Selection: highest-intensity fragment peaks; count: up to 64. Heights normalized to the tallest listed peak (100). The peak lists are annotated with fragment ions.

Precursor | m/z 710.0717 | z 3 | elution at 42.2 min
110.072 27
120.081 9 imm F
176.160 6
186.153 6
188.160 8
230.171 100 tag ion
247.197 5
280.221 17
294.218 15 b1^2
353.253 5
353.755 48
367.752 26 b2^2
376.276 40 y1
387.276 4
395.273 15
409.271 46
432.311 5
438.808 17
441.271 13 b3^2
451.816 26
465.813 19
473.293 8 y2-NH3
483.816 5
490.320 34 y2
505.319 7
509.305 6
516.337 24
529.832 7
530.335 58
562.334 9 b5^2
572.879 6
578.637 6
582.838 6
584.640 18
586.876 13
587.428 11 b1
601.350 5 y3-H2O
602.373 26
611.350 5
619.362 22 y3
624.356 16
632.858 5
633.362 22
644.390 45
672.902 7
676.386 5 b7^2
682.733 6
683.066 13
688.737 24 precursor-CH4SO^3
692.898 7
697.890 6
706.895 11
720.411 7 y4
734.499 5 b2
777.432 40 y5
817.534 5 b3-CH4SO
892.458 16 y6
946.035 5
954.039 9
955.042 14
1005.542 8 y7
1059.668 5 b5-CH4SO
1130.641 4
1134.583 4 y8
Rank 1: [TMT6plex]-K[TMT6plex]FM[Oxidation]IELDGTENK[TMT6plex] (confidence 0.99)
PTMs: a TMT 6/10/11-plex tag on the N-terminus, a TMT 6/10/11-plex tag on K1, oxidation on M3 and a TMT 6/10/11-plex tag on K12
Monoisotopic mass: 2127.1854 Da
Error: +3.7 ppm
Bond coverage: 11 of 11
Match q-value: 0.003
Neutral mass: 2127.193 Da

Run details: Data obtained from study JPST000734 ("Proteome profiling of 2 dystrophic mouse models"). The biological source of the sample is Mus musculus. Experimental condition: strain: C57BL/6 background; material: tibialis anterior muscle; health: mixed: healthy and Duchenne muscular dystrophy models; time: 80 weeks of age; multiplexed genotypes: wild type, mdx, mdx52 (3 mice each); fraction: IEF fraction 70. Digest: trypsin. Peptides were fragmented with HCD and the spectra were recorded on Q Exactive.